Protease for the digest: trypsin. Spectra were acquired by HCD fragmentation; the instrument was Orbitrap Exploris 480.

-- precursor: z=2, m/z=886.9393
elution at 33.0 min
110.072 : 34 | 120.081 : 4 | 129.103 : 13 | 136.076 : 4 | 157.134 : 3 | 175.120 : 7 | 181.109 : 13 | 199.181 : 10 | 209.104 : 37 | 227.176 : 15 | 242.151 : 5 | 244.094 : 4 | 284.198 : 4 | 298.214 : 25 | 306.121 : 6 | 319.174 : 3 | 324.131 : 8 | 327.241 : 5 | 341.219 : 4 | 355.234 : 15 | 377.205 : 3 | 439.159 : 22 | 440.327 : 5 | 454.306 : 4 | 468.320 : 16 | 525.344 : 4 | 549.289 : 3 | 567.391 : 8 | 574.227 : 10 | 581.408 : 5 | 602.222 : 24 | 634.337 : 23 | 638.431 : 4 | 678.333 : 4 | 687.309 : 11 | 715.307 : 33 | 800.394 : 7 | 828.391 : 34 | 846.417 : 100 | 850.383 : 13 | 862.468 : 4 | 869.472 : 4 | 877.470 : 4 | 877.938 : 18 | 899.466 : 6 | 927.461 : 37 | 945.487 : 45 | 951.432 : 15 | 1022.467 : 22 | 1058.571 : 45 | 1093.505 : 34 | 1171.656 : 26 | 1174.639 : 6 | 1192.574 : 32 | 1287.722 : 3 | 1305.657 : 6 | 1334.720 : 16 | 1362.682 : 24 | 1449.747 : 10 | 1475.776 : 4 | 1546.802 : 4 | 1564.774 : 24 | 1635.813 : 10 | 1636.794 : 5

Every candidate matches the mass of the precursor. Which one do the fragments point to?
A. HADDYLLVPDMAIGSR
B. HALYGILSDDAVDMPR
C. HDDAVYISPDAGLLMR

(A)
Totals of matched b and y ions: 18 for A, 4 for B and 4 for C.

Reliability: 0.99
Peak identities: y8 846.417, y9 945.487, y10 1058.571, b2 209.104, b8 927.461, b7 828.391, imm. H 110.072, b6 715.307, y11 1171.656, b5 602.222, y14 1564.774, y6 634.337, b4 439.159, prec-18^2+ 877.938, y12 1334.720, a2 181.109, a6 687.309, y15 1635.813, a5 574.227, y13 1449.747, b3 324.131, a7 800.394, y1 175.120, b3-18 306.121, a8 899.466, internal AIG 242.151, imm. Y 136.076, y3 319.174
Likely co-fragmented peptide: LIAIGIVAATGDETATEK, 2+, precursor 886.99. Ions: b2 227.176, b3 298.214, y3 377.205, b5 468.320, y5 549.289, b6 581.408, y6 678.333, y8 850.383, y9 951.432, y10 1022.467, y11 1093.505, y12 1192.574, y13 1305.657, y14 1362.682, y16 1546.802